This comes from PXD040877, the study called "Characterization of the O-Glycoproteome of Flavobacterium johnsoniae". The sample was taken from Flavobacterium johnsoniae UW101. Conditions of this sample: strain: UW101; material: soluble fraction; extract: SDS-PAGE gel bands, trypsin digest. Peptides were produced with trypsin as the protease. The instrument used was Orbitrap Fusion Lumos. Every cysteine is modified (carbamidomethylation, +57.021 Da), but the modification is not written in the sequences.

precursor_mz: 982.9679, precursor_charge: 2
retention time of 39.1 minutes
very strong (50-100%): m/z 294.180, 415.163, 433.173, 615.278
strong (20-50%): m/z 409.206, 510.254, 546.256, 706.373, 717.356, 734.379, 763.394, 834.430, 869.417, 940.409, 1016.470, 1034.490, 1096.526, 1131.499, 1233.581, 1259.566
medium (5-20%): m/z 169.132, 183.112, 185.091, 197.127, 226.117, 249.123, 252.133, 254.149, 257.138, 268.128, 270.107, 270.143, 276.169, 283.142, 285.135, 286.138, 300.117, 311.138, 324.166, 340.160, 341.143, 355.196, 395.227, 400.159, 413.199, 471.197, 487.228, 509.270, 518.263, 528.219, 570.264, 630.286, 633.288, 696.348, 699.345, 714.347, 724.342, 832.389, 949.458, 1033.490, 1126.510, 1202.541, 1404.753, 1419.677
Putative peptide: (ac)-VGSM(ox)ISVHFDAGPVTDFK
Estimated probability: 90%
Modified residues: acetylation on the N-terminus and oxidation on M4; Formula: C88H133N21O28S; Monoisotopic mass: 1963.9350 Da; Cleavages seen: 13 of 17; Source protein: Glutamate-1-semialdehyde 2,1-aminomutase (hemL, A5FIM3); Organism: Flavobacterium johnsoniae; Precursor neutral mass: 1963.921 Da; Order taken from the database: V1-S3, P13-V14, F17-K18
Annotation: {"b4+": 433.17, "y2+": 294.18, "b4-H2O+": 415.16, "b6-H2O+": 615.28, "b12+": 1259.57, "y11+": 1233.58, "y4+": 510.25, "y7+": 763.39, "y8+": 834.43, "b5+": 546.26, "y10+": 1096.53, "y6+": 706.37, "b10+": 1131.50, "y3+": 409.21, "b8+": 869.42, "y13+": 1419.68, "y9+": 949.46, "a5+": 518.26, "b3-H2O+": 268.13, "internal HFD": 400.16, "b6+": 633.29, "internal PV-CO": 169.13, "b3+": 286.14, "internal AGP": 226.12, "internal GPV": 254.15, "internal PVTD": 413.20, "b11+": 1202.54, "internal HFDA": 471.20, "b7-H2O+": 714.35, "y2-H2O+": 276.17, "internal GPVT": 355.20, "internal HF": 285.14, "internal HF-CO": 257.14, "internal PV": 197.13, "b12++": 630.29, "internal DAGP": 341.14, "internal SVH": 324.17}